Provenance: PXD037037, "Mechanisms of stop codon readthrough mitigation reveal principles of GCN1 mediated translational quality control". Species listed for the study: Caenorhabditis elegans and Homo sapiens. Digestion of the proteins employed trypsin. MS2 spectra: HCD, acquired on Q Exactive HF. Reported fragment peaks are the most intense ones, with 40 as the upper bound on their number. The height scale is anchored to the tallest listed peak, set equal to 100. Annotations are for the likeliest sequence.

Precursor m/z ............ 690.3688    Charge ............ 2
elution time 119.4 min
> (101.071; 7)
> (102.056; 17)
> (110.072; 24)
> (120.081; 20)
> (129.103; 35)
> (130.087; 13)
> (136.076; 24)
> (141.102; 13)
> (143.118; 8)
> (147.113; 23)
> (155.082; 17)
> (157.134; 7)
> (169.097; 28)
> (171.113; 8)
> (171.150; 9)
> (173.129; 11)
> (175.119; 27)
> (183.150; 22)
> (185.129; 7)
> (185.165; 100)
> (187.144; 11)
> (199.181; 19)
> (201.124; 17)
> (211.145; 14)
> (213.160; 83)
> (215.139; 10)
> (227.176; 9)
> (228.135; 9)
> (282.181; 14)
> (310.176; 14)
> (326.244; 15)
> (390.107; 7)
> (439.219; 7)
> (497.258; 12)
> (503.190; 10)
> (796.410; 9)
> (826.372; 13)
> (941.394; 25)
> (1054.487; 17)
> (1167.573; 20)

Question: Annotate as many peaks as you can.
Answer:
m/z 102.056: imm E
m/z 129.103: y1-H2O
m/z 130.087: y1-NH3
m/z 136.076: imm Y
m/z 147.113: y1
m/z 185.165: a2
m/z 199.181: int(LL-CO)
m/z 213.160: b2
m/z 227.176: int(LL)
m/z 228.135: int(NL)
m/z 310.176: y2
m/z 326.244: b3
m/z 390.107: int(DC[Carbamidomethyl]N)
m/z 439.219: y3
m/z 503.190: int(LDC[Carbamidomethyl]N)
m/z 826.372: y6
m/z 1054.487: y8
m/z 1167.573: y9

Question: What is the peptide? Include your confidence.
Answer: {"IVLLDC[Carbamidomethyl]NLEYK": "high, 99%"}